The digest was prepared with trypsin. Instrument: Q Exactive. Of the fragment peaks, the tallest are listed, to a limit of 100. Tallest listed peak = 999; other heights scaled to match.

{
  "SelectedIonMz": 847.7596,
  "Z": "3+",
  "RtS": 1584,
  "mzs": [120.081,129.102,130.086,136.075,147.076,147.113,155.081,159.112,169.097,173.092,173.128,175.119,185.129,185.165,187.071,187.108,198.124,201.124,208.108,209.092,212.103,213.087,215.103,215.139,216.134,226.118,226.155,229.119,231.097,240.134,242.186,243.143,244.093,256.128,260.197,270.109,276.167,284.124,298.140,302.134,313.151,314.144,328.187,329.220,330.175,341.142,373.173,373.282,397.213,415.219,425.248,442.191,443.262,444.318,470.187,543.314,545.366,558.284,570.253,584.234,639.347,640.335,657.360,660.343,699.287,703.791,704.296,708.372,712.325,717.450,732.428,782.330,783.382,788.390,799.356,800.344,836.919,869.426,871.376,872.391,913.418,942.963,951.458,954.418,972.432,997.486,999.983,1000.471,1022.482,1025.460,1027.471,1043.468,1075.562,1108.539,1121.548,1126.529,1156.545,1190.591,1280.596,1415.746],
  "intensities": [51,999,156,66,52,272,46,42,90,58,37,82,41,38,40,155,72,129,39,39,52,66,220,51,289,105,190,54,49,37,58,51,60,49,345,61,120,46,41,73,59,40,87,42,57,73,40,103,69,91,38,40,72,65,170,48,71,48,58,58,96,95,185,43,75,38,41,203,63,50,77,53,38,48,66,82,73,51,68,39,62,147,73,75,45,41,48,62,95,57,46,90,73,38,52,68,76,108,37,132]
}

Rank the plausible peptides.
VDLSKNPDGAEPKDNDETATAILK [near certain, 99%]

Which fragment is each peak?
129.102 -> y1-H2O, 130.086 -> y1-NH3, 147.113 -> y1, 187.108 -> a2, 215.103 -> b2, 242.186 -> y2-H2O, 244.093 -> int(DGA), 260.197 -> y2, 270.109 -> int(PDG), 284.124 -> int(ETA-H2O), 298.140 -> int(AEP), 302.134 -> int(ETA), 328.187 -> b3, 329.220 -> int(LSK), 330.175 -> int(SKN), 373.282 -> y3, 397.213 -> b4-H2O, 415.219 -> b4, 443.262 -> int(LSKN), 444.318 -> y4, 470.187 -> int(PDGAE), 543.314 -> b5, 545.366 -> y5, 570.253 -> int(PKDND), 639.347 -> b6-H2O, 640.335 -> b6-NH3, 657.360 -> b6, 708.372 -> y13 2+, 717.450 -> y7, 836.919 -> y16 2+, 942.963 -> y18 2+, 997.486 -> b10, 999.983 -> y19 2+, 1075.562 -> y10, 1126.529 -> b11, 1190.591 -> y11, 1415.746 -> y13